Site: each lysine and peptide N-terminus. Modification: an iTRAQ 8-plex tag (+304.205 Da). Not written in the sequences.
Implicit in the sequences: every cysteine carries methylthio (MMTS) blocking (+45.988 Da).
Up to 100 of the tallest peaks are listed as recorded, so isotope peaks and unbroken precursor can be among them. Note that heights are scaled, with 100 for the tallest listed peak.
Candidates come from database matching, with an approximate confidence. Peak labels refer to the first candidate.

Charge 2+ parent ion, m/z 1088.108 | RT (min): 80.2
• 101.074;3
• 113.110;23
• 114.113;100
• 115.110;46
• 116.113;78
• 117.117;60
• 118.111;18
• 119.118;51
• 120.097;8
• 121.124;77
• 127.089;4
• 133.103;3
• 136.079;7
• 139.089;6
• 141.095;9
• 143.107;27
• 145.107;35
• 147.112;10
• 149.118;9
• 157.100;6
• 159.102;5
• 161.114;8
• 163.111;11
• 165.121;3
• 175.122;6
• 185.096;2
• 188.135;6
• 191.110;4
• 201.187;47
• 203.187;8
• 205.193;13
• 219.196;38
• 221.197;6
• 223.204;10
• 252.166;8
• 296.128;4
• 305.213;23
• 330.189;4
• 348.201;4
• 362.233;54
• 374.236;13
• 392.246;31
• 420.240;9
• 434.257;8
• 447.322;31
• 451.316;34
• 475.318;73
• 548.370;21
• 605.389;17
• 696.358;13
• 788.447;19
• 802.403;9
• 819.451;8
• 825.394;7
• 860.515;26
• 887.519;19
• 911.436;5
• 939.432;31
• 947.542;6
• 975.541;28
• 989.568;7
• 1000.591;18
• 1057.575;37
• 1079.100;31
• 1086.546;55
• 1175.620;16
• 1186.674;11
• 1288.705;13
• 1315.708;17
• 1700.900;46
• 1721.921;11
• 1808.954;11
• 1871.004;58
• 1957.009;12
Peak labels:
* 451.316 = y1+ +K
* 548.370 = y2+ +P
* 605.389 = y3+ +G
* 860.515 = y6+ +GPT
* 989.568 = y7+ +E
* 1175.620 = y9+ +GE
* 1288.705 = y10+ +L
* 1700.900 = y14+
* 362.233 = b1+ +G
* 475.318 = b2+ +L
* 788.447 = b5+ +PSE
* 887.519 = b6+ +V
* 1000.591 = b7+ +L
* 1186.674 = b9+ +GE
* 1315.708 = b10+ +E
* 447.322 = a2+
* 1079.100 = p-H2O++
* 305.213 = cleaved tag
* 113.110 = reporter
* 114.113 = reporter
* 115.110 = reporter
* 116.113 = reporter
* 117.117 = reporter
* 118.111 = reporter
* 119.118 = reporter
Peptide: GLPSEVLGEEGPTGPK
Posterior probability: 99%
Other possibilities: -
Modified residues: only the fixed ones
Theoretical neutral mass: 2174.2044 Da
Intensity explained: 53%
Cleavages seen: 10 of 15
Stretches of unproven order: P3-E5, G8-E9, G11-T13

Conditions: Species in the dataset: Lupinus albus and Lupinus mutabilis. Sample conditions: material: embryonic axes; time: 96 h in vitro culture; medium: Heller medium. Proteins were digested with trypsin. Acquired on Q Exactive.